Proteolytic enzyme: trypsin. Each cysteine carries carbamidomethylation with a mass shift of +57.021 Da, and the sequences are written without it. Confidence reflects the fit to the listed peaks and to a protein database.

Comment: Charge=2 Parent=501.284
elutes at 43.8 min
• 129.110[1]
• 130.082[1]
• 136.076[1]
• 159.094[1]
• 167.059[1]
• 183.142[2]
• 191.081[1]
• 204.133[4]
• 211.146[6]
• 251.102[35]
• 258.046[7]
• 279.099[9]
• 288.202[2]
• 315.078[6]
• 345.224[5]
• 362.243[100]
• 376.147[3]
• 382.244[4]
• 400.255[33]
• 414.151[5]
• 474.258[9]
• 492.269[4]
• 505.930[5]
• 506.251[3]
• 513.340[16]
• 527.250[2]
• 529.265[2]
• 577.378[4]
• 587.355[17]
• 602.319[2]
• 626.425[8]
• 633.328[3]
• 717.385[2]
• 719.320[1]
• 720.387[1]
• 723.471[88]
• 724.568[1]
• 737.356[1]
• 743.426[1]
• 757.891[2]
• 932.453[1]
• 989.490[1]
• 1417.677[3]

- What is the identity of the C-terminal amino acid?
  Residue: lysine (K).

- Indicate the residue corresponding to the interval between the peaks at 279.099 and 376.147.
  Peak-to-peak difference 97.048; matches proline (P), residue mass 97.053.

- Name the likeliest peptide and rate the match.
  DYPLIPVGK (confidence 0.99)

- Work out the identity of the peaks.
  y2 (204.13); y4 (400.26); y5 (513.34); y6 (626.43); y7 (723.47); y7 2+ (362.24); b2 (279.10); b3 (376.15); b5 (602.32); y4-H2O (382.24); a2 (251.10); PL internal (211.15); PLIPVG internal (577.38); imm Y (136.08)

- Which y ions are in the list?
  y2, y4, y5, y6 and y7.

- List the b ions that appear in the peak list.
  b2, b3 and b5.